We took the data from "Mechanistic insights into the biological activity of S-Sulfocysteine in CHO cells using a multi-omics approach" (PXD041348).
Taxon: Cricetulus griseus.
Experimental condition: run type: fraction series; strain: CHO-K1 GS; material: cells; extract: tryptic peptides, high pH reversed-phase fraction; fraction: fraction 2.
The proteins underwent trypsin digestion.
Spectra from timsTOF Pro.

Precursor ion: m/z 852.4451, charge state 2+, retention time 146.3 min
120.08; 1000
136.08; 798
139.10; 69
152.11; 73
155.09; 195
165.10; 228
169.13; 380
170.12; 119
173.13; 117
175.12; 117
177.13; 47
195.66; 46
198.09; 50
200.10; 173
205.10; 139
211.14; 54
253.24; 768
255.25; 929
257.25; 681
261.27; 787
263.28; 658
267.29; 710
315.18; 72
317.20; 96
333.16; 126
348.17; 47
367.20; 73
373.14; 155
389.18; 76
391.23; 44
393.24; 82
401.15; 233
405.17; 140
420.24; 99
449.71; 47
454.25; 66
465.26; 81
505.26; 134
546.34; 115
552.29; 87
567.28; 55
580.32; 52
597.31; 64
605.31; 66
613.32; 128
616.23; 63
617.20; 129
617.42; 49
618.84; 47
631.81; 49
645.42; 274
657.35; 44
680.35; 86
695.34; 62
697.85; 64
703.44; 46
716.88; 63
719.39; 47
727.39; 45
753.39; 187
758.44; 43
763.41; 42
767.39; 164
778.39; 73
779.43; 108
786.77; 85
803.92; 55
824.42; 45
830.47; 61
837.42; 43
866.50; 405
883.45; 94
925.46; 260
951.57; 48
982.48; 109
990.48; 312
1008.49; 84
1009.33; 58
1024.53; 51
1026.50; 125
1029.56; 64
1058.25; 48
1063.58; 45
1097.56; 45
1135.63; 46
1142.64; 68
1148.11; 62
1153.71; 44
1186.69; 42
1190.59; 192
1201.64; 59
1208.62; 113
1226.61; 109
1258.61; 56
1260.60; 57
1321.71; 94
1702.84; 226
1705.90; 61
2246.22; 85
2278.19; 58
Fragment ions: 779.43 = y7, 1024.53 = y10, 420.24 = b1, 680.35 = b3, 767.39 = b4, 824.42 = b5, 925.46 = b6, 1026.50 = b7, 1226.61 = b9, 200.10 = y2-H2O, 1008.49 = b7-H2O, 1208.62 = b9-H2O, 1321.71 = b10-H2O, 120.08 = immonium F, 136.08 = immonium Y
Ranked matches:
- (+304.21)-DPYSGTTISLFQA [75%]